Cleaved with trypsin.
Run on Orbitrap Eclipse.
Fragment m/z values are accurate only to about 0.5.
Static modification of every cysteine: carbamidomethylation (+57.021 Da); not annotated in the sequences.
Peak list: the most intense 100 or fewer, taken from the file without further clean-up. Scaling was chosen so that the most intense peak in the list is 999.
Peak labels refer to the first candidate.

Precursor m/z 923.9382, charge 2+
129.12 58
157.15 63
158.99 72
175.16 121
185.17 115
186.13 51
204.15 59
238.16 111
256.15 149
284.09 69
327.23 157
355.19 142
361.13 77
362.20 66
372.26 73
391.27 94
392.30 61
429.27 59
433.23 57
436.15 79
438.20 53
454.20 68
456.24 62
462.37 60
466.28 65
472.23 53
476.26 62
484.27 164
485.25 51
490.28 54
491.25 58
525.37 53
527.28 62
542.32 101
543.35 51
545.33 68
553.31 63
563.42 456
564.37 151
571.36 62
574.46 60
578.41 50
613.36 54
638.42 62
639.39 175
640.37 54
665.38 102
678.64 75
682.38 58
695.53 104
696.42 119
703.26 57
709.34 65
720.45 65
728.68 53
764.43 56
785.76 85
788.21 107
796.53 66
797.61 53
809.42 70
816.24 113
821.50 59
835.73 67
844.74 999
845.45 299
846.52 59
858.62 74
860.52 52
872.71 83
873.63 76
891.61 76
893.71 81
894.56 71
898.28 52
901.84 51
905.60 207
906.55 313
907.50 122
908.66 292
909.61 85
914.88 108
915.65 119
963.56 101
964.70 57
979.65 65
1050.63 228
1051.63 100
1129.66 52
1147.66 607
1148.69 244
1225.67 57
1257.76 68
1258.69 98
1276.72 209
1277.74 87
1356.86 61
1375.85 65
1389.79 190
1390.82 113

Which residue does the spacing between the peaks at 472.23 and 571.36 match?
The distance between the peaks is 99.13, which fits the residue mass of valine (V), 99.07.

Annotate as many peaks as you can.
129.12 = y1-H2O+; 454.20 = b5-H2O+; 472.23 = b5+; 491.25 = y5+; 553.31 = b6-H2O+; 571.36 = b6+; 574.46 = y13++; 578.41 = y6+; 665.38 = y7+; 682.38 = b7-H2O+; 764.43 = y8+; 816.24 = y18++; 821.50 = y9+; 908.66 = y10+; 909.61 = y10+ isotope; 914.88 = parent-H2O++; 979.65 = y11+; 1050.63 = y12+; 1051.63 = y12+ isotope; 1129.66 = y13-H2O+; 1147.66 = y13+; 1148.69 = y13+ isotope; 1258.69 = y14-H2O+; 1276.72 = y14+; 1277.74 = y14+ isotope; 1356.86 = b15+; 1375.85 = y15+

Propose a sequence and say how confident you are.
SEPSAVEPAASGVSSASGEK (confidence 98%)